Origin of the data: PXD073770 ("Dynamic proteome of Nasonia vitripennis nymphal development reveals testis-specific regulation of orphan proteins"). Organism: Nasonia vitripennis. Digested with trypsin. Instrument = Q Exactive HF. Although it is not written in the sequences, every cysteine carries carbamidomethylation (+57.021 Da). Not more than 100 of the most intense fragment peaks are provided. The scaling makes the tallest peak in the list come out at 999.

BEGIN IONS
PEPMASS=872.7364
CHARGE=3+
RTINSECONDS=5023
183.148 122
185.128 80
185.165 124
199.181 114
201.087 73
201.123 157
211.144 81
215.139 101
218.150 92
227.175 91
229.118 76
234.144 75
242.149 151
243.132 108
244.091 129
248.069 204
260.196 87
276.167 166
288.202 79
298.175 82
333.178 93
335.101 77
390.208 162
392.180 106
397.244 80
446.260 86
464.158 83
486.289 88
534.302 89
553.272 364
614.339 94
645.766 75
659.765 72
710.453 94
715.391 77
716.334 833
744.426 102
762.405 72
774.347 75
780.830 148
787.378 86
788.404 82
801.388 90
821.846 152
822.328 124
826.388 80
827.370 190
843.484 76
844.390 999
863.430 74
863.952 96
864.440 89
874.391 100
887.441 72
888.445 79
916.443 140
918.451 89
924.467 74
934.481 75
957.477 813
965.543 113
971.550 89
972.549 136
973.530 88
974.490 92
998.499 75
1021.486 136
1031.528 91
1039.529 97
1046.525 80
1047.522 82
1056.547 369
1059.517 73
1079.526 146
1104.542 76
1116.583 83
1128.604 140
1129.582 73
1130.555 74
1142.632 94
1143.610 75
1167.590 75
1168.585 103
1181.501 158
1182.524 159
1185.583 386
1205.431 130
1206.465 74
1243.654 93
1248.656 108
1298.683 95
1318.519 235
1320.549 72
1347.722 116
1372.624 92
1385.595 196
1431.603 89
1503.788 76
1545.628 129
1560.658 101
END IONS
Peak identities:
internal LL-CO: 199.181
internal DL-CO: 201.123
internal LE-CO: 215.139
internal LL: 227.175
internal DL: 229.118
internal LQ: 242.149
internal LE: 243.132
b2: 248.069
y2: 276.167
b3: 335.101
y3: 390.208
b4-H2O: 464.158
y4: 553.272
b11++: 659.765
y5: 716.334
b13++: 780.830
b14-NH3++: 821.846
y6-H2O: 826.388
y6-NH3: 827.370
y6: 844.390
y7: 957.477
y8: 1056.547
y9: 1185.583
b10: 1205.431
b11: 1318.519
b12: 1431.603
b13: 1560.658
Assignment: SCSFYDSKDDLLEVLQYYNTR - 99%
Mods: only the fixed ones; Molecular formula: C115H170N28O40S; Precursor error: +0.9 ppm; Explained intensity: 48%; Bond coverage: 12 of 20; Protein match: Uncharacterized protein (107980454, A0A7M7QVB9); Position in protein: 418-438; Specificity: one end was not made by the enzyme